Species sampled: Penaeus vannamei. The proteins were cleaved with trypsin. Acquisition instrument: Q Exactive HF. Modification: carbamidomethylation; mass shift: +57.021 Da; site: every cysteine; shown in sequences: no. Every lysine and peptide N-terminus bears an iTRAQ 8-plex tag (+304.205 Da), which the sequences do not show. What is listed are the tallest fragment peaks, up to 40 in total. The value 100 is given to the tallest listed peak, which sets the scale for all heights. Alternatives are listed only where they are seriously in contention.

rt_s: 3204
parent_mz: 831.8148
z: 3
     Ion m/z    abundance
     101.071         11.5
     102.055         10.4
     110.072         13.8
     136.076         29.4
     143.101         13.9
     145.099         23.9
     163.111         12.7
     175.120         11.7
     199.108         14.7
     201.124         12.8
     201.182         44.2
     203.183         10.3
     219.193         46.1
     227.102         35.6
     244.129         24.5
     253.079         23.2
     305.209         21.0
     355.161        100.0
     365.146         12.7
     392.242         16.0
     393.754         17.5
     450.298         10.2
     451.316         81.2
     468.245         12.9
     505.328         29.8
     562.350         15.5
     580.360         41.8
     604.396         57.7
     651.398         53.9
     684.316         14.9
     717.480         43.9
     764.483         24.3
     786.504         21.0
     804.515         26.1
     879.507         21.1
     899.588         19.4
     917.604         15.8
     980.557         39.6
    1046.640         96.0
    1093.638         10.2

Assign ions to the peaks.
451.316 (y1), 580.360 (y2), 651.398 (y3), 764.483 (y4), 879.507 (y5), 980.557 (y6), 1093.638 (y7), 392.242 (b1), 505.328 (b2), 604.396 (b3), 717.480 (b4), 804.515 (b5), 917.604 (b6), 1046.640 (b7), 562.350 (y2-H2O), 786.504 (b5-H2O), 899.588 (b6-H2O), 199.108 (int EP-CO), 201.124 (int IS), 227.102 (int EP), 355.161 (int PEQ), 468.245 (int PEQI), 684.316 (int PEQITD), 101.071 (imm Q), 102.055 (imm E), 305.209 (tag ion)

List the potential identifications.
1) SIVISLEPEQITDLAEK 0.99

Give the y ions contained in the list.
y1, y2, y3, y4, y5, y6 and y7.